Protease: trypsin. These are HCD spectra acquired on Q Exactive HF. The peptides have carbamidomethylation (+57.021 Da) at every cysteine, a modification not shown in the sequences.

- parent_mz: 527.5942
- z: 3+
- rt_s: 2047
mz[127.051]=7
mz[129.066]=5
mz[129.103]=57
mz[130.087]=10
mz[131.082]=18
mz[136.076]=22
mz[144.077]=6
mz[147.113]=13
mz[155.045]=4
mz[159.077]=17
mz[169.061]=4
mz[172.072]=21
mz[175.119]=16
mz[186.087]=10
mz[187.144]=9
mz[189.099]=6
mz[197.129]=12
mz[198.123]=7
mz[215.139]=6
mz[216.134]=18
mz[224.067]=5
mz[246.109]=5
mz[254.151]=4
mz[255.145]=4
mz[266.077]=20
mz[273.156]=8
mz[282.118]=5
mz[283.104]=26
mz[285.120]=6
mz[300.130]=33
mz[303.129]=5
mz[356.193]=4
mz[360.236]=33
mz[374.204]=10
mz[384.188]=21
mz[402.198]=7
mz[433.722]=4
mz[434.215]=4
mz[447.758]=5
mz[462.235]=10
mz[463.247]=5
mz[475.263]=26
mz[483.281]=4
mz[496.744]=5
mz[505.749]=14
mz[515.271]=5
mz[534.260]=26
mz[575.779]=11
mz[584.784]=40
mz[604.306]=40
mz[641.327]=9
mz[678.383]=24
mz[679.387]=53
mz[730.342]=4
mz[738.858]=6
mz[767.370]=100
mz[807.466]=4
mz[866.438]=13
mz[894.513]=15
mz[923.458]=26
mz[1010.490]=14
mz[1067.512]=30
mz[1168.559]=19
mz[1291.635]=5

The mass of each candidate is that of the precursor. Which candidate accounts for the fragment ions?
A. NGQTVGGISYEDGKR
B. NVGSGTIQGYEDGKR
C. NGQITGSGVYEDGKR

C - NGQITGSGVYEDGKR.

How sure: 99%
Ion assignments:
ion	m/z
y1	175.12
y3	360.24
y4	475.26
y5	604.31
y6	767.37
y6 2+	384.19
y7	866.44
y7 2+	433.72
y8	923.46
y8 2+	462.24
y9	1010.49
y9 2+	505.75
y10	1067.51
y10 2+	534.26
y11	1168.56
y11 2+	584.78
y12 2+	641.33
b2	172.07
b3	300.13
y9-H2O 2+	496.74
y11-H2O 2+	575.78
b2-NH3	155.05
b3-H2O	282.12
b3-NH3	283.10
a2	144.08
int(TG-CO)	131.08
int(TG)	159.08
int(GQ)	186.09
int(IT-CO)	187.14
int(IT-H2O)	197.13
int(IT)	215.14
int(TGS)	246.11
int(TGSG)	303.13
imm(Y)	136.08